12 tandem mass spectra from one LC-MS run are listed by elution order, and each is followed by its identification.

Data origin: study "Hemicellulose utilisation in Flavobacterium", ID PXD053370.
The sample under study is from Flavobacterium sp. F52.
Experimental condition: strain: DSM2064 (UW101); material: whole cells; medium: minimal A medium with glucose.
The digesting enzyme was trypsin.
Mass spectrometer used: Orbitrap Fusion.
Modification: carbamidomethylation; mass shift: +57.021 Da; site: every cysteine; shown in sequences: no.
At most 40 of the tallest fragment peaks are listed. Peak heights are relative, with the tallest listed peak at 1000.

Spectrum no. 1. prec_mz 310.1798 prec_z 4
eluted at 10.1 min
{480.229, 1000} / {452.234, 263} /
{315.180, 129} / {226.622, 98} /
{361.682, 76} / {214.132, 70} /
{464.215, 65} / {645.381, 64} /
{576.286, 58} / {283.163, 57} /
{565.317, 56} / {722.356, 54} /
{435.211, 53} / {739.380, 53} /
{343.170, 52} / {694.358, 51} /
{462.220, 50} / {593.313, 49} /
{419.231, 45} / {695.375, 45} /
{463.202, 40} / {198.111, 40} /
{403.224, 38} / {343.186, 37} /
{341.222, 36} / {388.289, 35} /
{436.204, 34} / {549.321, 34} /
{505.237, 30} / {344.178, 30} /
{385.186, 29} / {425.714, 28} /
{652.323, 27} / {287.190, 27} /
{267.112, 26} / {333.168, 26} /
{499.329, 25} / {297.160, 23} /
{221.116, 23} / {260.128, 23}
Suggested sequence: GREHIEQLKK, probability 99%
Modifications: none; Calculated mass: 1236.6939 Da
Peak annotations:
{480.229, 1000} [b4] / {452.234, 263} [a4] /
{315.180, 129} [a3] / {226.622, 98} [?] /
{361.682, 76} [b6++] / {214.132, 70} [b2] /
{464.215, 65} [?] / {645.381, 64} [y5] /
{576.286, 58} [b5-NH3] / {283.163, 57} [?] /
{565.317, 56} [a5] / {722.356, 54} [b6] /
{435.211, 53} [?] / {739.380, 53} [?] /
{343.170, 52} [b3] / {694.358, 51} [a6] /
{462.220, 50} [b4-H2O] / {593.313, 49} [b5] /
{419.231, 45} [?] / {695.375, 45} [?] /
{463.202, 40} [b4-NH3] / {198.111, 40} [?] /
{403.224, 38} [?] / {343.186, 37} [?] /
{341.222, 36} [?] / {388.289, 35} [y3] /
{436.204, 34} [?] / {549.321, 34} [?] /
{505.237, 30} [?] / {344.178, 30} [?] /
{385.186, 29} [?] / {425.714, 28} [b7++] /
{652.323, 27} [?] / {287.190, 27} [?] /
{267.112, 26} [?] / {333.168, 26} [?] /
{499.329, 25} [y4-NH3] / {297.160, 23} [b5++] /
{221.116, 23} [?] / {260.128, 23} [?]

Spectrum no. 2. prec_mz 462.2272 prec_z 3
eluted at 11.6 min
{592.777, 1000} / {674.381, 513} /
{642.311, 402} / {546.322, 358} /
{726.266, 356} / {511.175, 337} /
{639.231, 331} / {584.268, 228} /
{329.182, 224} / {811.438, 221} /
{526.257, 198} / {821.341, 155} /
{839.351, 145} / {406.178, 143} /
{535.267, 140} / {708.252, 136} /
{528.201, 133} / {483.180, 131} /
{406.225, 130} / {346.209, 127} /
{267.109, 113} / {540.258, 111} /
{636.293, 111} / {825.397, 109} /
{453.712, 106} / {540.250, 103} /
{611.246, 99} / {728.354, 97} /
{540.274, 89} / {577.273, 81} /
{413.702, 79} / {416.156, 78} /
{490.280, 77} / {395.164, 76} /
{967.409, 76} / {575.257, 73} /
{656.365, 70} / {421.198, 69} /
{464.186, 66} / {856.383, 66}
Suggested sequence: TVDEEHQSIQAK, probability 99%
Modifications: none; Calculated mass: 1383.6630 Da
Peak annotations:
{592.777, 1000} [y10++] / {674.381, 513} [y6] /
{642.311, 402} [y11++] / {546.322, 358} [y5] /
{726.266, 356} [?] / {511.175, 337} [int. DEEH] /
{639.231, 331} [?] / {584.268, 228} [b10++] /
{329.182, 224} [y3-NH3] / {811.438, 221} [y7] /
{526.257, 198} [y9-H2O++] / {821.341, 155} [b7-H2O] /
{839.351, 145} [b7] / {406.178, 143} [?] /
{535.267, 140} [y9++] / {708.252, 136} [?] /
{528.201, 133} [?] / {483.180, 131} [?] /
{406.225, 130} [y7++] / {346.209, 127} [y3] /
{267.109, 113} [int. EH] / {540.258, 111} [?] /
{636.293, 111} [?] / {825.397, 109} [?] /
{453.712, 106} [?] / {540.250, 103} [?] /
{611.246, 99} [?] / {728.354, 97} [?] /
{540.274, 89} [?] / {577.273, 81} [?] /
{413.702, 79} [?] / {416.156, 78} [?] /
{490.280, 77} [?] / {395.164, 76} [int. EHQ] /
{967.409, 76} [?] / {575.257, 73} [b10-H2O++] /
{656.365, 70} [y6-H2O] / {421.198, 69} [?] /
{464.186, 66} [?] / {856.383, 66} [?]

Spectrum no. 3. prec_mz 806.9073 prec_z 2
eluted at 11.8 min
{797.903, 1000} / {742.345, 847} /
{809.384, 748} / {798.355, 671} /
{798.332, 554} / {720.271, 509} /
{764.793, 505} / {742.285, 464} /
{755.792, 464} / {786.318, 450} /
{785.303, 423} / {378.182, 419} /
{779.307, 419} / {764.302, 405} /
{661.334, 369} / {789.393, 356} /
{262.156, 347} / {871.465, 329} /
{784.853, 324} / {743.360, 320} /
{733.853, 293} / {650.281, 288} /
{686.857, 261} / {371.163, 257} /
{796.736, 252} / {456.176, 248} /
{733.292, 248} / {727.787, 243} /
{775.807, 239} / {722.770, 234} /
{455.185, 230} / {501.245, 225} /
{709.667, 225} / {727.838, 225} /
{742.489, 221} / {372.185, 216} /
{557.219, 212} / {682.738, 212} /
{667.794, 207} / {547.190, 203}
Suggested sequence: SHSSGTGKPLSPVCAK, probability 85%
Modifications: only the fixed ones; Calculated mass: 1611.8039 Da
Peak annotations:
{797.903, 1000} [precursor-H2O++] / {742.345, 847} [b8] /
{809.384, 748} [?] / {798.355, 671} [?] /
{798.332, 554} [?] / {720.271, 509} [?] /
{764.793, 505} [?] / {742.285, 464} [?] /
{755.792, 464} [?] / {786.318, 450} [?] /
{785.303, 423} [?] / {378.182, 419} [y3] /
{779.307, 419} [?] / {764.302, 405} [?] /
{661.334, 369} [y6] / {789.393, 356} [?] /
{262.156, 347} [?] / {871.465, 329} [y8] /
{784.853, 324} [?] / {743.360, 320} [?] /
{733.853, 293} [b15++] / {650.281, 288} [?] /
{686.857, 261} [?] / {371.163, 257} [?] /
{796.736, 252} [?] / {456.176, 248} [b5] /
{733.292, 248} [?] / {727.787, 243} [?] /
{775.807, 239} [?] / {722.770, 234} [?] /
{455.185, 230} [?] / {501.245, 225} [?] /
{709.667, 225} [?] / {727.838, 225} [?] /
{742.489, 221} [?] / {372.185, 216} [?] /
{557.219, 212} [?] / {682.738, 212} [?] /
{667.794, 207} [?] / {547.190, 203} [?]

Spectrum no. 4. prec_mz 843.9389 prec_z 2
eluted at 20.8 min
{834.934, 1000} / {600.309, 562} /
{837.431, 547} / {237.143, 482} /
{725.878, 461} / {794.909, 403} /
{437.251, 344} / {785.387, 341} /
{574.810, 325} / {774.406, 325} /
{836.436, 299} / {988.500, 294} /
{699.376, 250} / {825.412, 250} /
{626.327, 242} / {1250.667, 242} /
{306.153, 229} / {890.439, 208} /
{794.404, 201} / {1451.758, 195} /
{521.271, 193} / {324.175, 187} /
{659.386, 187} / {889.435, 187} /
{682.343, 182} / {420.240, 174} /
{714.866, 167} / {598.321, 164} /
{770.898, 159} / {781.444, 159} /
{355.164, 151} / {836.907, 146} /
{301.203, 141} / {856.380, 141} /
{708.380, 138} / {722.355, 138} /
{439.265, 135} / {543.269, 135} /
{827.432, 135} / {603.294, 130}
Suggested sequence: VHSIYVVDDENRLK, probability 99%
Modifications: none; Calculated mass: 1685.8737 Da; From protein: Magnesium transporter MgtE (BB050_01737, A0A1G5CBN0)
Peak annotations:
{834.934, 1000} [precursor-H2O++] / {600.309, 562} [b5] /
{837.431, 547} [?] / {237.143, 482} [?] /
{725.878, 461} [y12++] / {794.909, 403} [?] /
{437.251, 344} [b4] / {785.387, 341} [?] /
{574.810, 325} [?] / {774.406, 325} [y6] /
{836.436, 299} [?] / {988.500, 294} [y8] /
{699.376, 250} [b6] / {825.412, 250} [?] /
{626.327, 242} [?] / {1250.667, 242} [?] /
{306.153, 229} [b3-H2O] / {890.439, 208} [y7 M+1] /
{794.404, 201} [y13++] / {1451.758, 195} [?] /
{521.271, 193} [?] / {324.175, 187} [?] /
{659.386, 187} [y5] / {889.435, 187} [y7] /
{682.343, 182} [?] / {420.240, 174} [?] /
{714.866, 167} [?] / {598.321, 164} [?] /
{770.898, 159} [b13++] / {781.444, 159} [?] /
{355.164, 151} [?] / {836.907, 146} [?] /
{301.203, 141} [?] / {856.380, 141} [?] /
{708.380, 138} [?] / {722.355, 138} [?] /
{439.265, 135} [?] / {543.269, 135} [?] /
{827.432, 135} [?] / {603.294, 130} [?]

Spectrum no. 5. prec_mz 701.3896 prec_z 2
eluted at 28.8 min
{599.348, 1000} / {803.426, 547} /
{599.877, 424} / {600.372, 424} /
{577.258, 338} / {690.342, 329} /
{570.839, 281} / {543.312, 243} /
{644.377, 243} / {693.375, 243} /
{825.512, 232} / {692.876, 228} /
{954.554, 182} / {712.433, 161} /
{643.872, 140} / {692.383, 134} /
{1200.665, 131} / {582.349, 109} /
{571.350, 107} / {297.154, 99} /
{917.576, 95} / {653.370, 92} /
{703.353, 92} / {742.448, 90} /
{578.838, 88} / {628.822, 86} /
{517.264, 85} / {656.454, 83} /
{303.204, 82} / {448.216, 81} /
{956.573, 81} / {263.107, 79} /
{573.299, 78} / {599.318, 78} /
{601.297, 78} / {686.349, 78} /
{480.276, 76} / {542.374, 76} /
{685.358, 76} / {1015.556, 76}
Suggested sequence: DFGKEIIPQAVGK, probability 99%
Modifications: none; Calculated mass: 1400.7664 Da
Peak annotations:
{599.348, 1000} [y6] / {803.426, 547} [b7] /
{599.877, 424} [?] / {600.372, 424} [?] /
{577.258, 338} [b5] / {690.342, 329} [b6] /
{570.839, 281} [?] / {543.312, 243} [?] /
{644.377, 243} [?] / {693.375, 243} [precursor-NH3++ M+1] /
{825.512, 232} [y8] / {692.876, 228} [precursor-NH3++] /
{954.554, 182} [y9] / {712.433, 161} [y7] /
{643.872, 140} [y12++] / {692.383, 134} [precursor-H2O++] /
{1200.665, 131} [?] / {582.349, 109} [?] /
{571.350, 107} [?] / {297.154, 99} [int. PQA] /
{917.576, 95} [?] / {653.370, 92} [?] /
{703.353, 92} [?] / {742.448, 90} [?] /
{578.838, 88} [?] / {628.822, 86} [?] /
{517.264, 85} [?] / {656.454, 83} [?] /
{303.204, 82} [y3] / {448.216, 81} [b4] /
{956.573, 81} [?] / {263.107, 79} [?] /
{573.299, 78} [?] / {599.318, 78} [?] /
{601.297, 78} [?] / {686.349, 78} [?] /
{480.276, 76} [?] / {542.374, 76} [?] /
{685.358, 76} [?] / {1015.556, 76} [?]

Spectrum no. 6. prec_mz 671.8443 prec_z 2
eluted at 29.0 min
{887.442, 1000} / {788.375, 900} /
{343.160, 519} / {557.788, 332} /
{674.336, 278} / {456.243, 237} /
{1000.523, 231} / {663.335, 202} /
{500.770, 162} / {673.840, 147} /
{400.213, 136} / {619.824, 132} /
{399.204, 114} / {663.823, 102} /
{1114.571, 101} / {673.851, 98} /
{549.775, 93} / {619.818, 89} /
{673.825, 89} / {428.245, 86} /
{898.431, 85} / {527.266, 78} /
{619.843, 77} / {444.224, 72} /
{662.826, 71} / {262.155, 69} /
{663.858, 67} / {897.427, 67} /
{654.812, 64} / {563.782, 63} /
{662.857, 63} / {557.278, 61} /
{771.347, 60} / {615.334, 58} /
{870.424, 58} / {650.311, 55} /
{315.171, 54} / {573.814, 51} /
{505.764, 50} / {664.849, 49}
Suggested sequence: DLNIVNFQHSR, probability 99%
Modifications: none; Calculated mass: 1341.6789 Da
Peak annotations:
{887.442, 1000} [y7] / {788.375, 900} [y6] /
{343.160, 519} [b3] / {557.788, 332} [y9++] /
{674.336, 278} [y5] / {456.243, 237} [b4] /
{1000.523, 231} [y8] / {663.335, 202} [precursor-NH3++] /
{500.770, 162} [y8++] / {673.840, 147} [?] /
{400.213, 136} [?] / {619.824, 132} [?] /
{399.204, 114} [y3] / {663.823, 102} [?] /
{1114.571, 101} [y9] / {673.851, 98} [?] /
{549.775, 93} [?] / {619.818, 89} [?] /
{673.825, 89} [?] / {428.245, 86} [a4] /
{898.431, 85} [?] / {527.266, 78} [y4] /
{619.843, 77} [?] / {444.224, 72} [y7++] /
{662.826, 71} [?] / {262.155, 69} [y2] /
{663.858, 67} [?] / {897.427, 67} [?] /
{654.812, 64} [?] / {563.782, 63} [?] /
{662.857, 63} [?] / {557.278, 61} [?] /
{771.347, 60} [y6-NH3] / {615.334, 58} [?] /
{870.424, 58} [y7-NH3] / {650.311, 55} [?] /
{315.171, 54} [?] / {573.814, 51} [?] /
{505.764, 50} [?] / {664.849, 49} [?]

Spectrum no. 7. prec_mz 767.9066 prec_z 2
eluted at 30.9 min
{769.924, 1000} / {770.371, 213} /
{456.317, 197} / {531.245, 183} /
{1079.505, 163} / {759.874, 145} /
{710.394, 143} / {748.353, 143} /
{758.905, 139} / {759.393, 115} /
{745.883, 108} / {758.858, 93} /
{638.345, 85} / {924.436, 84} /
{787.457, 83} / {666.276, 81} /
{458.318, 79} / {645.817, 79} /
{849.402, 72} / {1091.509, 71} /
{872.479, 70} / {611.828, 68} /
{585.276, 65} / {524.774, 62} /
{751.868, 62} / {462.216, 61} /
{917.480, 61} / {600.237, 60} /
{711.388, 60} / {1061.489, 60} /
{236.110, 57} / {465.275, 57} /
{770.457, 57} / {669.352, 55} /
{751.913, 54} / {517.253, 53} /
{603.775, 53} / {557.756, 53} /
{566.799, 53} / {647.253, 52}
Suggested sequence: DRFTLDTETPLVK, probability 90%
Modifications: none; Calculated mass: 1533.8039 Da
Peak annotations:
{769.924, 1000} [?] / {770.371, 213} [?] /
{456.317, 197} [y4] / {531.245, 183} [b9-H2O++] /
{1079.505, 163} [b9] / {759.874, 145} [?] /
{710.394, 143} [y12++] / {748.353, 143} [b6] /
{758.905, 139} [precursor-H2O++] / {759.393, 115} [precursor-NH3++] /
{745.883, 108} [?] / {758.858, 93} [?] /
{638.345, 85} [?] / {924.436, 84} [?] /
{787.457, 83} [y7] / {666.276, 81} [?] /
{458.318, 79} [?] / {645.817, 79} [?] /
{849.402, 72} [b7] / {1091.509, 71} [?] /
{872.479, 70} [?] / {611.828, 68} [?] /
{585.276, 65} [?] / {524.774, 62} [?] /
{751.868, 62} [?] / {462.216, 61} [?] /
{917.480, 61} [?] / {600.237, 60} [?] /
{711.388, 60} [?] / {1061.489, 60} [b9-H2O] /
{236.110, 57} [?] / {465.275, 57} [?] /
{770.457, 57} [?] / {669.352, 55} [?] /
{751.913, 54} [?] / {517.253, 53} [?] /
{603.775, 53} [?] / {557.756, 53} [?] /
{566.799, 53} [?] / {647.253, 52} [?]

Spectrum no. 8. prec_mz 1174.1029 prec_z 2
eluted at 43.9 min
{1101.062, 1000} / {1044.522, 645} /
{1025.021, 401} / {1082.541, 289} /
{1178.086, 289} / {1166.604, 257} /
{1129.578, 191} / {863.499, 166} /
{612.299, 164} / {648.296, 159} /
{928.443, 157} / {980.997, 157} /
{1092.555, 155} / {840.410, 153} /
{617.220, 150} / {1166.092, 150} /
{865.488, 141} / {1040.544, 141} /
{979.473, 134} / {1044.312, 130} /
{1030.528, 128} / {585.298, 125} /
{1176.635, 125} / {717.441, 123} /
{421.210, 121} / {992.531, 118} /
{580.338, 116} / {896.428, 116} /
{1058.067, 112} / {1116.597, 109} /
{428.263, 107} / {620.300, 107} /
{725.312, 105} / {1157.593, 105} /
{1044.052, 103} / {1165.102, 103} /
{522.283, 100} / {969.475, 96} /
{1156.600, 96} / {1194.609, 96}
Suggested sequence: IANPSEIDSLLSDEAYKQLIGA, probability 90%
Modifications: none; Calculated mass: 2346.1955 Da
Peak annotations:
{1101.062, 1000} [b20++] / {1044.522, 645} [b19++] /
{1025.021, 401} [y19++] / {1082.541, 289} [?] /
{1178.086, 289} [?] / {1166.604, 257} [?] /
{1129.578, 191} [b21++] / {863.499, 166} [y8] /
{612.299, 164} [b6] / {648.296, 159} [?] /
{928.443, 157} [?] / {980.997, 157} [?] /
{1092.555, 155} [b20-NH3++] / {840.410, 153} [b8] /
{617.220, 150} [?] / {1166.092, 150} [?] /
{865.488, 141} [?] / {1040.544, 141} [b10] /
{979.473, 134} [b18-NH3++] / {1044.312, 130} [?] /
{1030.528, 128} [?] / {585.298, 125} [?] /
{1176.635, 125} [?] / {717.441, 123} [?] /
{421.210, 121} [?] / {992.531, 118} [y9] /
{580.338, 116} [?] / {896.428, 116} [?] /
{1058.067, 112} [?] / {1116.597, 109} [?] /
{428.263, 107} [?] / {620.300, 107} [?] /
{725.312, 105} [?] / {1157.593, 105} [?] /
{1044.052, 103} [?] / {1165.102, 103} [precursor-H2O++] /
{522.283, 100} [?] / {969.475, 96} [?] /
{1156.600, 96} [?] / {1194.609, 96} [y11]

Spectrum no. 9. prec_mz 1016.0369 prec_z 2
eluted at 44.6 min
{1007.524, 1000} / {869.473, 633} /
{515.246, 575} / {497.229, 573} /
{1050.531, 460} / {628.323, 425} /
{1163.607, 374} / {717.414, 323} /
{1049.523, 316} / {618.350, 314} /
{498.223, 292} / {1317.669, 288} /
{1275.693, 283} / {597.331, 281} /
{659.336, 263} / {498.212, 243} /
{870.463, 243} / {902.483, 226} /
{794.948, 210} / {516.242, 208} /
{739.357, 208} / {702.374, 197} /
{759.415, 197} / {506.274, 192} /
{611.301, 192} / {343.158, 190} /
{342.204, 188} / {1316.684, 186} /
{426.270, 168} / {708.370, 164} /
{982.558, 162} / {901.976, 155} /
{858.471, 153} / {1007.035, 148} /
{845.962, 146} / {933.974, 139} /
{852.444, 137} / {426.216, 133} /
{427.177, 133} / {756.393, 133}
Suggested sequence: DLNTALQIISTTYHLEAK, probability 90%
Modifications: none; Calculated mass: 2030.0684 Da
Peak annotations:
{1007.524, 1000} [precursor-NH3++] / {869.473, 633} [b8] /
{515.246, 575} [b5] / {497.229, 573} [b5-H2O] /
{1050.531, 460} [?] / {628.323, 425} [b6] /
{1163.607, 374} [?] / {717.414, 323} [?] /
{1049.523, 316} [y9] / {618.350, 314} [?] /
{498.223, 292} [b5-NH3] / {1317.669, 288} [?] /
{1275.693, 283} [y11] / {597.331, 281} [y5] /
{659.336, 263} [?] / {498.212, 243} [?] /
{870.463, 243} [?] / {902.483, 226} [y16++ M+1] /
{794.948, 210} [?] / {516.242, 208} [?] /
{739.357, 208} [b7-NH3] / {702.374, 197} [y12++] /
{759.415, 197} [?] / {506.274, 192} [?] /
{611.301, 192} [b6-NH3] / {343.158, 190} [b3] /
{342.204, 188} [?] / {1316.684, 186} [?] /
{426.270, 168} [int. ALQI] / {708.370, 164} [?] /
{982.558, 162} [b9] / {901.976, 155} [y16++] /
{858.471, 153} [?] / {1007.035, 148} [precursor-H2O++] /
{845.962, 146} [?] / {933.974, 139} [b17-H2O++] /
{852.444, 137} [b8-NH3] / {426.216, 133} [?] /
{427.177, 133} [b4-NH3] / {756.393, 133} [b7]

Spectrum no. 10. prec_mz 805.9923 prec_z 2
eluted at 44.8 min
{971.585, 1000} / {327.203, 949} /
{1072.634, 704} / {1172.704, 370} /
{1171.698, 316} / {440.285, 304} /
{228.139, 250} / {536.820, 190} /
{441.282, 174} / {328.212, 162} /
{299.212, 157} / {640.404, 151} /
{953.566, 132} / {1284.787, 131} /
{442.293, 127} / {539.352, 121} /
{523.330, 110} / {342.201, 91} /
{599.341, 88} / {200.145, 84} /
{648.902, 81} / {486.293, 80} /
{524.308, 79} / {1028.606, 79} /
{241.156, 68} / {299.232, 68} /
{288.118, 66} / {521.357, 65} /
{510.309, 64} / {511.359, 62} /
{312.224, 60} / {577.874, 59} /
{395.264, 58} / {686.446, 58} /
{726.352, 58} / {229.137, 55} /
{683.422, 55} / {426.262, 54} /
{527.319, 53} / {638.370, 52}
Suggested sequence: NIVIVTPSTLLATLR, probability 90%
Modifications: none; Calculated mass: 1609.9767 Da
Peak annotations:
{971.585, 1000} [y9] / {327.203, 949} [b3] /
{1072.634, 704} [y10] / {1172.704, 370} [y11 M+1] /
{1171.698, 316} [y11] / {440.285, 304} [b4] /
{228.139, 250} [?] / {536.820, 190} [y10++] /
{441.282, 174} [?] / {328.212, 162} [?] /
{299.212, 157} [?] / {640.404, 151} [b6] /
{953.566, 132} [y9-H2O] / {1284.787, 131} [y12] /
{442.293, 127} [?] / {539.352, 121} [b5] /
{523.330, 110} [?] / {342.201, 91} [?] /
{599.341, 88} [?] / {200.145, 84} [?] /
{648.902, 81} [?] / {486.293, 80} [y9++] /
{524.308, 79} [?] / {1028.606, 79} [?] /
{241.156, 68} [?] / {299.232, 68} [?] /
{288.118, 66} [?] / {521.357, 65} [?] /
{510.309, 64} [?] / {511.359, 62} [a5] /
{312.224, 60} [?] / {577.874, 59} [?] /
{395.264, 58} [?] / {686.446, 58} [y6] /
{726.352, 58} [?] / {229.137, 55} [?] /
{683.422, 55} [y13-H2O++] / {426.262, 54} [?] /
{527.319, 53} [?] / {638.370, 52} [?]

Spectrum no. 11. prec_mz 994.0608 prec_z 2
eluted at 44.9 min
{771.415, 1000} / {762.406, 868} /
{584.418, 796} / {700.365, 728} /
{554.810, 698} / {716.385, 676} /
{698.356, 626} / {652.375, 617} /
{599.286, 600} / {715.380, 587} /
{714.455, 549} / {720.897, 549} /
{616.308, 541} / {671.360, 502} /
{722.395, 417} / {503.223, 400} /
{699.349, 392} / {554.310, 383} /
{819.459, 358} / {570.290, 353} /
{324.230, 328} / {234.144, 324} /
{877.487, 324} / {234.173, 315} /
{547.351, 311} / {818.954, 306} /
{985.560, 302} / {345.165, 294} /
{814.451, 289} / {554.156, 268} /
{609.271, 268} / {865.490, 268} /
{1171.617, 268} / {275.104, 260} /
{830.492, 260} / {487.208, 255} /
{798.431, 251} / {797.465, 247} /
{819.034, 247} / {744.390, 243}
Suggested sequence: RIPVADNVIEYAVTLVSK, probability 90%
Modifications: none; Calculated mass: 1986.1150 Da
Peak annotations:
{771.415, 1000} [b14++] / {762.406, 868} [b14-H2O++] /
{584.418, 796} [?] / {700.365, 728} [?] /
{554.810, 698} [?] / {716.385, 676} [?] /
{698.356, 626} [?] / {652.375, 617} [b6] /
{599.286, 600} [?] / {715.380, 587} [?] /
{714.455, 549} [?] / {720.897, 549} [b13++] /
{616.308, 541} [?] / {671.360, 502} [b12++] /
{722.395, 417} [?] / {503.223, 400} [?] /
{699.349, 392} [?] / {554.310, 383} [b10++] /
{819.459, 358} [b15-NH3++] / {570.290, 353} [?] /
{324.230, 328} [?] / {234.144, 324} [y2] /
{877.487, 324} [b16++] / {234.173, 315} [?] /
{547.351, 311} [y5] / {818.954, 306} [b15-H2O++] /
{985.560, 302} [precursor-NH3++] / {345.165, 294} [?] /
{814.451, 289} [?] / {554.156, 268} [?] /
{609.271, 268} [?] / {865.490, 268} [b8] /
{1171.617, 268} [?] / {275.104, 260} [?] /
{830.492, 260} [?] / {487.208, 255} [?] /
{798.431, 251} [?] / {797.465, 247} [?] /
{819.034, 247} [?] / {744.390, 243} [?]
Apparently also in the isolation window: LSGMNLVVNDLDMPLIIK (2+), giving b5 503.223, b6 616.308, y6 714.455, b7 715.380, b8 814.451

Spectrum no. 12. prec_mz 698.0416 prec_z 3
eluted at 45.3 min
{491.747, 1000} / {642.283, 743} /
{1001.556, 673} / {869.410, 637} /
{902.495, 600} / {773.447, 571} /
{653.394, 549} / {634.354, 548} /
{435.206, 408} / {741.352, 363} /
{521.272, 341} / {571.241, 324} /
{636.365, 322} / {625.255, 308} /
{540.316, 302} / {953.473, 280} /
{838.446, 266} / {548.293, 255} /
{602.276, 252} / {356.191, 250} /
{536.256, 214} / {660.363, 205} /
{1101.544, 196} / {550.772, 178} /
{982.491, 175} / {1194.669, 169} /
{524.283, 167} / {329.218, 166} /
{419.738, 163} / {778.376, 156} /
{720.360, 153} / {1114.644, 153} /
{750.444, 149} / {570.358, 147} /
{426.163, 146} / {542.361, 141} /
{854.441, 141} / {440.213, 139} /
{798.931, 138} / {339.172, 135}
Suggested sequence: ALINQLPLEFDGFIQM(ox)VK, probability 90%
Modifications: oxidation on M16; Calculated mass: 2091.1074 Da
Peak annotations:
{491.747, 1000} [?] / {642.283, 743} [?] /
{1001.556, 673} [?] / {869.410, 637} [?] /
{902.495, 600} [?] / {773.447, 571} [?] /
{653.394, 549} [b6] / {634.354, 548} [y5] /
{435.206, 408} [?] / {741.352, 363} [?] /
{521.272, 341} [y4] / {571.241, 324} [?] /
{636.365, 322} [b6-NH3] / {625.255, 308} [?] /
{540.316, 302} [b5] / {953.473, 280} [y8] /
{838.446, 266} [y7] / {548.293, 255} [?] /
{602.276, 252} [int. PLEFD] / {356.191, 250} [int. INQ] /
{536.256, 214} [?] / {660.363, 205} [?] /
{1101.544, 196} [?] / {550.772, 178} [y9++] /
{982.491, 175} [?] / {1194.669, 169} [?] /
{524.283, 167} [?] / {329.218, 166} [y3-CH4SO] /
{419.738, 163} [?] / {778.376, 156} [?] /
{720.360, 153} [y12++] / {1114.644, 153} [?] /
{750.444, 149} [b7] / {570.358, 147} [y5-CH4SO] /
{426.163, 146} [?] / {542.361, 141} [?] /
{854.441, 141} [?] / {440.213, 139} [?] /
{798.931, 138} [?] / {339.172, 135} [?]